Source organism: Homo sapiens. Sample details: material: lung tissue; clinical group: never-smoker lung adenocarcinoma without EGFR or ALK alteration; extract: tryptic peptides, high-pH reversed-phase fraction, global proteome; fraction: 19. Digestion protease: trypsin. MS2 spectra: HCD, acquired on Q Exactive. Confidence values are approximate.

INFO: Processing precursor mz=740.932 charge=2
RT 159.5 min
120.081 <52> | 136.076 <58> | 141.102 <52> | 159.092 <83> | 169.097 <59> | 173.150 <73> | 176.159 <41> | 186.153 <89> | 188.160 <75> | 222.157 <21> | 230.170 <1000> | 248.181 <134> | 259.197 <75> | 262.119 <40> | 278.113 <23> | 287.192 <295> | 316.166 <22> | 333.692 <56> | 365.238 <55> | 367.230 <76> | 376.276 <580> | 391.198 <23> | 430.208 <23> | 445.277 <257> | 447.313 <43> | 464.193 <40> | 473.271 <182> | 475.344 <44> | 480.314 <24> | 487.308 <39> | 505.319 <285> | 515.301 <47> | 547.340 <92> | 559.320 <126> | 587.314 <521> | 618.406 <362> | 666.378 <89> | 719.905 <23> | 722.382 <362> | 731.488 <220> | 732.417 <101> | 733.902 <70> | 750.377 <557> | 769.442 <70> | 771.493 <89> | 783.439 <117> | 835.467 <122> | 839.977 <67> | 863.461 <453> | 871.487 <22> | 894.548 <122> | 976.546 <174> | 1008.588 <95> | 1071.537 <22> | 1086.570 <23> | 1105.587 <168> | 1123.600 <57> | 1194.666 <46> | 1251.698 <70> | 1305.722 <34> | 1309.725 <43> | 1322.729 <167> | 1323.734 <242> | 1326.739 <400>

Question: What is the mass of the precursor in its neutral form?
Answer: 1479.849 Da. Working: subtract the proton mass 1.00728 from the m/z, then multiply by 2.

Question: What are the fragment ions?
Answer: 376.276: y1; 505.319: y2; 618.406: y3; 731.488: y4; 894.548: y5; 1008.588: y6; 1194.666: y7; 287.192: b1; 473.271: b2; 587.314: b3; 750.377: b4; 863.461: b5; 976.546: b6; 1105.587: b7; 487.308: y2-H2O; 259.197: a1; 445.277: a2; 559.320: a3; 722.382: a4; 835.467: a5; 732.417: precursor-NH3++; 278.113: int(NY); 391.198: int(NYI); 464.193: int(WNY); 136.076: Y immonium; 159.092: W immonium; 230.170: whole tag

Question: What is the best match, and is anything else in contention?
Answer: (tmt)-GWNYILEK(tmt)
Probability correct: 99%

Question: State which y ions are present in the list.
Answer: y1, y2, y3, y4, y5, y6 and y7.

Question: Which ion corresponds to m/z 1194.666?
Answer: The signal at m/z 1194.666 is annotated y7: the last 7 residues (WNYILEK), charge 1+.

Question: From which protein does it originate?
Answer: Nicotinamide phosphoribosyltransferase (NAMPT, P43490), residues 100 to 107.